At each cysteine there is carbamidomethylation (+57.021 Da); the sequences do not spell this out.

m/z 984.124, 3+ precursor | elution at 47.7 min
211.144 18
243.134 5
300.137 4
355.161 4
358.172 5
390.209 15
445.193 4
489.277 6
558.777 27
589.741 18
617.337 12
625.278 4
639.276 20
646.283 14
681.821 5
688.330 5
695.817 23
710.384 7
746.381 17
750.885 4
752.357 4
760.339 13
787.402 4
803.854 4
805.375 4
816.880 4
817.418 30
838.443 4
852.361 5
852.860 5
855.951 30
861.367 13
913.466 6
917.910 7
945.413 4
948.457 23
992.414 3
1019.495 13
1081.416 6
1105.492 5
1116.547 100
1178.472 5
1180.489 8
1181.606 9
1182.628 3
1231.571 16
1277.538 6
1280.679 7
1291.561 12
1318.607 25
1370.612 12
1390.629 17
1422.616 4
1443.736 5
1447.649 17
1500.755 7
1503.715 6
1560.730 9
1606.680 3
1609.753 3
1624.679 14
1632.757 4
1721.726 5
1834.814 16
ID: IPPETDHEWGEVLESDPAMAEQVSQR, high
Chemical formula: C126H192N34O46S
Share of listed intensity explained: 65%
Backbone bonds with an ion: 15 of 25
From protein: Uncharacterized protein sll0936 (sll0936, P72861)
Species: Synechocystis sp.
Stretches of unproven order: I1-P2, P3-W9, G10-E11, S24-R26
Peak assignments: {"1116.547": "y10", "817.418": "y7", "558.777": "y10(2+)", "1318.607": "y12", "948.457": "y8", "695.817": "b12(2+)", "211.144": "b2", "1447.649": "y13", "1390.629": "b12", "746.381": "y6", "1231.571": "y11", "1834.814": "b16", "390.209": "y3", "646.283": "b11(2+)", "1019.495": "y9", "617.337": "y5", "1370.612": "y24(2+)", "1291.561": "b11", "1560.730": "y14", "917.910": "b16(2+)", "1503.715": "b13", "489.277": "y4", "1105.492": "b9", "243.134": "internal LE", "1632.757": "b14", "816.880": "b14(2+)", "752.357": "b13(2+)", "300.137": "internal PAM", "445.193": "internal LESD"}

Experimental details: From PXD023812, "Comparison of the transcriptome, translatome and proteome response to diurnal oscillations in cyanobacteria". Species: Synechocystis sp. PCC 6803 substr. GT-I. Sample details: strain: PCC 6803 substrain GT-I; material: cells; medium: BG-11; setting: turbidostat photobioreactor, artificial day-night light regime, 7% CO2. The peptides come from proteins digested with trypsin. Acquisition: HCD on Q Exactive HF.